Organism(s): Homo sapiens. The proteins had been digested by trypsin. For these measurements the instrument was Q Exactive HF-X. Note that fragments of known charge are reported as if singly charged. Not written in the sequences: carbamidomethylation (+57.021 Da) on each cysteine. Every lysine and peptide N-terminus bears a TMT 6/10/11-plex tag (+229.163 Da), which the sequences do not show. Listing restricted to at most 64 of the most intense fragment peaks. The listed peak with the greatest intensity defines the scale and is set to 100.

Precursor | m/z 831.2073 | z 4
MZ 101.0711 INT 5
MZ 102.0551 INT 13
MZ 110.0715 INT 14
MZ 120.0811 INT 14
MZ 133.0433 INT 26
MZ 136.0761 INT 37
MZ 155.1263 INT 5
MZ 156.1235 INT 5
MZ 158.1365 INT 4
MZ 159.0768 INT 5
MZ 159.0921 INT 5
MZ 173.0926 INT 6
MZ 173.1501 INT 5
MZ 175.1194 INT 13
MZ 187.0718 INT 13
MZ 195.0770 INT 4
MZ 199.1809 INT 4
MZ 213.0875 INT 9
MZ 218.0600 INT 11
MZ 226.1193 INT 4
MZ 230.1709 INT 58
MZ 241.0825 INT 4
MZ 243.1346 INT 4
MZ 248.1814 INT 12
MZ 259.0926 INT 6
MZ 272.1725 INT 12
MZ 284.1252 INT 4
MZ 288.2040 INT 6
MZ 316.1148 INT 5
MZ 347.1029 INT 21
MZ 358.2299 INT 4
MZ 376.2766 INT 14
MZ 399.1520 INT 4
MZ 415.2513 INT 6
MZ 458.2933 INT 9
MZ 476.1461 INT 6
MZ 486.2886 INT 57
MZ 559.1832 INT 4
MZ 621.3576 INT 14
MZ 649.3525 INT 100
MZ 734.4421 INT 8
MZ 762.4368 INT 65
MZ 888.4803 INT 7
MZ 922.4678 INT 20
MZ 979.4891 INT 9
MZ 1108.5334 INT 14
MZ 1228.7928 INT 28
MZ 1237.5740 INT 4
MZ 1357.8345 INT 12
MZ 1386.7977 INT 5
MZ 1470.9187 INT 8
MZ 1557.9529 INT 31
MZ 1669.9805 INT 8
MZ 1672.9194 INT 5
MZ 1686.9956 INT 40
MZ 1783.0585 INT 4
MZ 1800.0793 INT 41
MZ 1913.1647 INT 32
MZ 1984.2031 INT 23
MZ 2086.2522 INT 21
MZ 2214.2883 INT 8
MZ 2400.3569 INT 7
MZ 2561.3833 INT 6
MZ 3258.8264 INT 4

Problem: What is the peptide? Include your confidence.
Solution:
  GAGAYICGEETALIESIEGKQGKPR (99%)

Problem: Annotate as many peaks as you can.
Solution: 175.1194 y1, 272.1725 y2, 1228.7928 y7, 1357.8345 y8, 1470.9187 y9, 1557.9529 y10, 1686.9956 y11, 1800.0793 y12, 1913.1647 y13, 1984.2031 y14, 2214.2883 y16, 2400.3569 y18, 358.2299 b2, 415.2513 b3, 486.2886 b4, 649.3525 b5, 762.4368 b6, 922.4678 b7, 979.4891 b8, 1108.5334 b9, 1237.5740 b10, 1669.9805 y11-NH3, 1783.0585 y12-NH3, 458.2933 a4, 621.3576 a5, 734.4421 a6, 159.0768 int. GE-CO, 173.0926 int. TA, 187.0718 int. GE, 218.0600 int. CG, 241.0825 int. EE-H2O, 243.1346 int. IE, 259.0926 int. EE, 316.1148 int. GEE, 347.1029 int. CGE, 476.1461 int. CGEE, 101.0711 imm Q, 102.0551 imm E, 133.0433 imm C(cam), 136.0761 imm Y, 230.1709 tag ion